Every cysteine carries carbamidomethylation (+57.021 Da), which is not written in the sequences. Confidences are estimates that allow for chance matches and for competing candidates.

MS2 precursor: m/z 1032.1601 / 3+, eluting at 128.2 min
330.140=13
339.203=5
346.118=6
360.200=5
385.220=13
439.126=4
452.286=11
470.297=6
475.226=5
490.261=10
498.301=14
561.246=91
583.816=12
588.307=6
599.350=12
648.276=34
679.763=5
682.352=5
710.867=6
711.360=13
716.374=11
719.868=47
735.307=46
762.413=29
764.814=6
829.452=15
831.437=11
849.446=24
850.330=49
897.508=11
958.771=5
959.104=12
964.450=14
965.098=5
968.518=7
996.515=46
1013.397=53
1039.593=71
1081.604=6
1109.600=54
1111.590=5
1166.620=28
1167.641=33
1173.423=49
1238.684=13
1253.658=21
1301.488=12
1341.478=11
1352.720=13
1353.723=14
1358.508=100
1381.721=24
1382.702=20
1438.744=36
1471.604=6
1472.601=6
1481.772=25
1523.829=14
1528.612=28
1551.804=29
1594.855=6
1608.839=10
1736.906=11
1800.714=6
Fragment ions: 561.246: y(4), 648.276: y(5), 735.307: y(6), 850.330: y(7), 1013.397: y(8), 1173.423: y(9), 1301.488: y(10), 1358.508: y(11), 679.763: y(11)++, 1471.604: y(12), 1528.612: y(13), 764.814: y(13)++, 1800.714: y(16), 1438.744: b(13), 1736.906: b(16), 1341.478: y(11)-NH3, 330.140: int GSQG, 346.118: int GQC, 385.220: int RLD, 439.126: int CYD, 498.301: int RLDL, 1472.601: y(12) M+1
Candidate sequences:
- GKRLDLTYSFLGSQGIGQCYDSSPCER	strong, 90%
Modified residues: only the fixed ones | Elemental formula: C131H204N38O45S2 | Theoretical neutral mass: 3093.4284 Da | Mass error: +9.7 ppm | Share of listed intensity explained: 45% | Bond coverage: 12 of 26 | Protein match: Basement membrane-specific heparan sulfate proteoglycan core protein (HSPG2, P98160) | Species: Homo sapiens | Neutral mass: 3093.458 Da | Order taken from the database: G1-L11, G12-S13, P24-R27

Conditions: Organism of origin: Homo sapiens. The sample: strain: OVCAR433; material: exosomes from cell culture; health: epithelial ovarian cancer; method: Q Exactive LC-MS/MS. Peptides were fragmented with HCD.